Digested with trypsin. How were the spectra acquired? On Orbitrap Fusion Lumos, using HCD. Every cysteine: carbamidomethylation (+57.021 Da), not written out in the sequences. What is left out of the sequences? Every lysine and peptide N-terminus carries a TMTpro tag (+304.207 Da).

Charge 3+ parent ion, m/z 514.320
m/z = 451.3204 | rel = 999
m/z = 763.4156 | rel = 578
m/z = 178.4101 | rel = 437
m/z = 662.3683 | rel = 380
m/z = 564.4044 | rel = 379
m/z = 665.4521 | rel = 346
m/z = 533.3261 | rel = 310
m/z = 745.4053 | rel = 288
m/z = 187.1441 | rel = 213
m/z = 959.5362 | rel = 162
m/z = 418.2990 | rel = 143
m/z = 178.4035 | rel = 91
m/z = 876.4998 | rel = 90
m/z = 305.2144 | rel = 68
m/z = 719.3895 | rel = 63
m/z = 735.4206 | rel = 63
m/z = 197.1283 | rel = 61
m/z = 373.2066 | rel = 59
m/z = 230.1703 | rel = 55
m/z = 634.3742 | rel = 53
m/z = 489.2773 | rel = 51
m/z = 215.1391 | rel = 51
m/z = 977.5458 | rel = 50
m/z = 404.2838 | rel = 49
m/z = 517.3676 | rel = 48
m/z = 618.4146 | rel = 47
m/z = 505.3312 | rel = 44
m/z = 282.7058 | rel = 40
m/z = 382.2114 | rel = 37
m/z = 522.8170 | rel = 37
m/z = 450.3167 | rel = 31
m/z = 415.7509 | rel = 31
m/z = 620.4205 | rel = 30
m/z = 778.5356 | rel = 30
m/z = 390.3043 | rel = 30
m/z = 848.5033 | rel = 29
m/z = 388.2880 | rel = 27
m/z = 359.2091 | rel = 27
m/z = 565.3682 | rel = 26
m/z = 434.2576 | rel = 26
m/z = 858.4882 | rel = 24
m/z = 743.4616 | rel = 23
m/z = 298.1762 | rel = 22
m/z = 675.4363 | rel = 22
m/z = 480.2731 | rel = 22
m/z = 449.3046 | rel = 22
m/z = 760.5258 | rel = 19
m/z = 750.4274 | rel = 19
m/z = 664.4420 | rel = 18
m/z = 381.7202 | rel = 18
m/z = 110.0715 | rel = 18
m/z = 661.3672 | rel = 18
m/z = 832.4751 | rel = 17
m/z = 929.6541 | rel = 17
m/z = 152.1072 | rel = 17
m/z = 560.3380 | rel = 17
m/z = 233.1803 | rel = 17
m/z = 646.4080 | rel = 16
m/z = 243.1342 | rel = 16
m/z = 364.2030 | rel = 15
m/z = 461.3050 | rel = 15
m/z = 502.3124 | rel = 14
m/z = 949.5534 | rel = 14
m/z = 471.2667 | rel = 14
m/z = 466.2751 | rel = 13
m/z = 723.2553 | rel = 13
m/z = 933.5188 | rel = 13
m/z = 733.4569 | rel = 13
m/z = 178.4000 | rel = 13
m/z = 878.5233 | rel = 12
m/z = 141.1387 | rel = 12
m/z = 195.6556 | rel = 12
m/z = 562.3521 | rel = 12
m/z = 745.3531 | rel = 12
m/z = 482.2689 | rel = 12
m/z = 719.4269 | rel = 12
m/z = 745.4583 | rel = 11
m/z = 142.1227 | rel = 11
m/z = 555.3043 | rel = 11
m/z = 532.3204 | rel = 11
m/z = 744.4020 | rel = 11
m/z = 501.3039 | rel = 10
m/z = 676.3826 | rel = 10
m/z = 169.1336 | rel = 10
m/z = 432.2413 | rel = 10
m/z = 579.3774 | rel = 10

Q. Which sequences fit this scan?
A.
1. IDETLTIK (very high, 99%)

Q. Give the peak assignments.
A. 451.3204 = y1+ | 763.4156 = b4+ | 662.3683 = b3+ | 564.4044 = y2+ | 665.4521 = y3+ | 533.3261 = b2+ | 745.4053 = b4-H2O+ | 187.1441 = int TL-CO | 959.5362 = b6-H2O+ | 418.2990 = b1+ | 876.4998 = b5+ | 305.2144 = cleaved tag | 735.4206 = a4+ | 197.1283 = int TL-H2O | 634.3742 = a3+ | 215.1391 = int TL | 977.5458 = b6+ | 505.3312 = a2+ | 282.7058 = y2++ | 778.5356 = y4+ | 390.3043 = a1+ | 848.5033 = a5+ | 858.4882 = b5-H2O+ | 760.5258 = y4-H2O+ | 949.5534 = a6+

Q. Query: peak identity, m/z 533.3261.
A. mz=533.3261; ion=b2+; description=the first 2 residues (ID), charge 1+